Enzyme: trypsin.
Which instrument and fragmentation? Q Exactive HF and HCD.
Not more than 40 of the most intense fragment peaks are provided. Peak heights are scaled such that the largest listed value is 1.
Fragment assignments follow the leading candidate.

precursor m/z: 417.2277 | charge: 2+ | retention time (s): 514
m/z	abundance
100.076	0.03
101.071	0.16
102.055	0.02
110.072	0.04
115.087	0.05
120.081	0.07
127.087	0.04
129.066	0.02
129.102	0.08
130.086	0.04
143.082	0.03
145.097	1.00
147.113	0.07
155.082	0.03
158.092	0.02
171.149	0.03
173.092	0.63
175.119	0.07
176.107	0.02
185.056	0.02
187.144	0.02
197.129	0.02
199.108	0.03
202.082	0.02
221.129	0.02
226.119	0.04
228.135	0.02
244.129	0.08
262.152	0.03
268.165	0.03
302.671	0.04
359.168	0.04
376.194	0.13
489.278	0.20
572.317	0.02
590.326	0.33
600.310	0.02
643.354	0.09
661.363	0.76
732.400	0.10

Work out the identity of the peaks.
115.087 int. AA-CO
143.082 int. AA
145.097 a2
155.082 b2-H2O
158.092 y1-NH3
173.092 b2
175.119 y1
202.082 int. NS
226.119 b3-H2O
228.135 int. LN
244.129 b3
262.152 y2
359.168 y3-NH3
376.194 y3
489.278 y4
572.317 y5-H2O
590.326 y5
643.354 y6-H2O
661.363 y6
732.400 y7

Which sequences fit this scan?
TAATLNSR, 0.99

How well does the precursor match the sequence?
+0.7 ppm, based on a calculated m/z of 417.2274.

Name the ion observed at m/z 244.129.
m/z 244.129: b3, the first 3 residues (TAA), charge 1+.

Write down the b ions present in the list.
b2 and b3.

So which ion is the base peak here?
m/z 145.097 corresponds to a2, i.e. the first 2 residues (TA), charge 1+, minus CO.